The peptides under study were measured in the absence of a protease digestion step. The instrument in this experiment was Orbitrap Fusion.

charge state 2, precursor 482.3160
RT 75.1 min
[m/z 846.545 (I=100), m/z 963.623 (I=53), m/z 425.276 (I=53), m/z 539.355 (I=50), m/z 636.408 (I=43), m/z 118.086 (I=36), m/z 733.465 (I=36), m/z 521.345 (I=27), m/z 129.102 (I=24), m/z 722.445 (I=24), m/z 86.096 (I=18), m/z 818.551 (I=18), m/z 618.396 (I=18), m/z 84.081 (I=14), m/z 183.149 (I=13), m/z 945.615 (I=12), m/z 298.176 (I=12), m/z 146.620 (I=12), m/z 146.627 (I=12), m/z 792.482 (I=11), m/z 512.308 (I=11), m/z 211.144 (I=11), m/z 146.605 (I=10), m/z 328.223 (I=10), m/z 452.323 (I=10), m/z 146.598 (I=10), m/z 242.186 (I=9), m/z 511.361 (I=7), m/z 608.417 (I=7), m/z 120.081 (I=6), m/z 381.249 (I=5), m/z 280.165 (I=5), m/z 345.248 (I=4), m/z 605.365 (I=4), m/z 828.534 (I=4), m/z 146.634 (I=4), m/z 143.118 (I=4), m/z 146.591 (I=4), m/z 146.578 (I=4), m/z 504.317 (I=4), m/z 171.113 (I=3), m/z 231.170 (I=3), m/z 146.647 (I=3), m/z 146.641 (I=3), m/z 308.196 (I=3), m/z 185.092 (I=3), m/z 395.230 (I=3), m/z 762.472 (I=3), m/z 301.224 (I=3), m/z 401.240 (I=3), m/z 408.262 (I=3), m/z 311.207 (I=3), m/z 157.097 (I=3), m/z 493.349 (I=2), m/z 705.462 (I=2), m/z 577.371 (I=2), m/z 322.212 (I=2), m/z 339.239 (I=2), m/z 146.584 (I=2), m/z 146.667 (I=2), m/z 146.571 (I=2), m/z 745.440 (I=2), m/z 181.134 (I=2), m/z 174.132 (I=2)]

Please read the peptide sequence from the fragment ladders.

With m/z 482.3160 and charge 2+, the precursor has a neutral mass of 962.617 Da.

y series, C-terminal end first, starting from the mass of water plus a proton (19.018):
y1 118.086: +99.068 = V
y2 231.170: +113.084 = L/I
y3 328.223: +97.053 = P
y4 425.276: +97.053 = P
y5 512.308: +87.032 = S
y7 722.445: +210.137 = tentatively L/I + P, order unknown
Last y -> MH+ (whole peptide): 241.18 = tentatively K + L/I, order unknown

b series, N-terminal residue first, counted from a proton (1.007):
b2 242.186: +241.179 = tentatively K + L/I, order unknown
b3 339.239: +97.053 = P
b4 452.323: +113.084 = L/I
b5 539.355: +87.032 = S
b6 636.408: +97.053 = P
b7 733.465: +97.057 = P
b8 846.545: +113.080 = L/I
Delta (MH+ - H2O - last b): 99.07 = V

The steps fix [241.179]PLSPPLV, where a mass stands for residues that they leave open. L stands for leucine or isoleucine, which have the same mass.

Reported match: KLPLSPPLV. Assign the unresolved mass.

Gap 241.179 -> KL (241.179)
The whole peptide comes to 962.616 Da, against 962.617 measured.

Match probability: 99%
Ions assigned:
84.081,imm K-17
86.096,imm L/I
118.086,y1
157.097,int(SP-28)
183.149,int(LP-28)
185.092,int(SP)
211.144,int(LP)
231.170,y2
242.186,b2
280.165,int(PLS-18)
298.176,int(PLS)
308.196,int(PPL)
322.212,b3-17
328.223,y3
339.239,b3
395.230,int(PLSP)
425.276,y4
452.323,b4
511.361,a5
512.308,y5
521.345,b5-18
539.355,b5
605.365,int(PLSPPL)
608.417,a6
618.396,b6-18
636.408,b6
705.462,a7
722.445,y7
733.465,b7
818.551,a8
828.534,b8-18
846.545,b8
963.623,prec